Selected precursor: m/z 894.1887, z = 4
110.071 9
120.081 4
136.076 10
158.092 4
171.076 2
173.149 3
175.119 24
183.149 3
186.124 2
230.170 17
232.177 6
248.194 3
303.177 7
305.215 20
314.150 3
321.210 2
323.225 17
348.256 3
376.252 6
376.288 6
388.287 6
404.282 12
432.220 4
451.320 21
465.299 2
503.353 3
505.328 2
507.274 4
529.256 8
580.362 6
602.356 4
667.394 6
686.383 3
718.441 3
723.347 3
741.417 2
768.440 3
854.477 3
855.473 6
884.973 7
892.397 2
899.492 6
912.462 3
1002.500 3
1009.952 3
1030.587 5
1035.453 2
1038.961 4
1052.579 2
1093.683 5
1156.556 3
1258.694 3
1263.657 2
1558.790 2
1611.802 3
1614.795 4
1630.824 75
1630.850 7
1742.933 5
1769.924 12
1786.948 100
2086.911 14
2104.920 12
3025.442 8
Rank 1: (tmtpro)-SDSETQTENSDREFSSPFSAVISTSEK(tmtpro)
Conf.: 90%
Bonds covered: 9 of 26; Source protein: Inositol polyphosphate 1-phosphatase (Inpp1, P49442); Protein positions: 240-266; Residues whose order the peaks leave open: S1-D2, S3-E4, T5-E13, F14-S16, P17-I22
Fragment matches:
- immonium F, 120.08
- intact tag, 305.22
- y1, 451.32
- b2, 507.27
- y2, 580.36
- y3, 667.39
- b4, 723.35
- y4, 768.44
- y5, 855.47
- b13 2+, 892.40
- b16-H2O, 2086.91
- b16, 2104.92

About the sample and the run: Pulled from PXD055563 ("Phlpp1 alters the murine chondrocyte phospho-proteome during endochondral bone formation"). Species sampled: Mus musculus. Experimental condition: material: chondrocytes; extract: total protein (unenriched); fraction: 08. The protein sample was treated with trypsin for digestion. Recorded on Orbitrap Fusion Lumos.